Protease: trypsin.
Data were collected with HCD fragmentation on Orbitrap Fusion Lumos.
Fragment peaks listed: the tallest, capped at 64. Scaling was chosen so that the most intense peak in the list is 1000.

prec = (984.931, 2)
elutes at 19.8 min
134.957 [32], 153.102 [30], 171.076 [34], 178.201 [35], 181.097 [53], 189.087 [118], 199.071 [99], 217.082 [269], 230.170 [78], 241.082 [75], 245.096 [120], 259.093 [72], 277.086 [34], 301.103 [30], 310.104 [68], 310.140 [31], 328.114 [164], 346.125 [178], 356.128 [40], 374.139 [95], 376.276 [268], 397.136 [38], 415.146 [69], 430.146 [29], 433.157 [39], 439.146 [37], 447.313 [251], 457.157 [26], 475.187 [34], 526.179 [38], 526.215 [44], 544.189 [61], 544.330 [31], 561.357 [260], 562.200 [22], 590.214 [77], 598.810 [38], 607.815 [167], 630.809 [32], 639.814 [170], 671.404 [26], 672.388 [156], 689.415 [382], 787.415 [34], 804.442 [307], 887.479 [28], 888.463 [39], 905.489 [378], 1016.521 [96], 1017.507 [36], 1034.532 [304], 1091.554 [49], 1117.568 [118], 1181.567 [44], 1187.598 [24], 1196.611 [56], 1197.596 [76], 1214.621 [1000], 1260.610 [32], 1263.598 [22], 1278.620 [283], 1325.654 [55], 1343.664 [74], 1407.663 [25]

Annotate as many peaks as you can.
a2 = 189.087, b2-H2O = 199.071, b2 = 217.082, tag ion = 230.170, EE-H2O internal = 241.082, PM[Oxidation] internal = 245.096, EE internal = 259.093, M[Oxidation]E internal = 277.086, b3-H2O = 328.114, b3 = 346.125, EPM[Oxidation]-H2O internal = 356.128, EPM[Oxidation] internal = 374.139, y1 = 376.276, b4-H2O = 415.146, b4 = 433.157, y2 = 447.313, PM[Oxidation]ET internal = 475.187, b5-H2O = 544.189, y3-NH3 = 544.330, y3 = 561.357, b5 = 562.200, PM[Oxidation]ETD internal = 590.214, y9-CH4SO++ = 607.815, y9-H2O++ = 630.809, y9++ = 639.814, y4-H2O = 671.404, y4-NH3 = 672.388, y4 = 689.415, y5-NH3 = 787.415, y5 = 804.442, y6-H2O = 887.479, y6-NH3 = 888.463, y6 = 905.489, y7-H2O = 1016.521, y7-NH3 = 1017.507, y7 = 1034.532, y8-CH4SO = 1117.568, y8 = 1181.567, y9-CH4SO = 1214.621, y9-H2O = 1260.610, y9 = 1278.620, y10-CH4SO = 1343.664, y10 = 1407.663

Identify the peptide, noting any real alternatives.
#1 SEESEEPM[Oxidation]ETDQNAK[TMT6plex] 0.98

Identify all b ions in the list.
b2, b3, b4 and b5.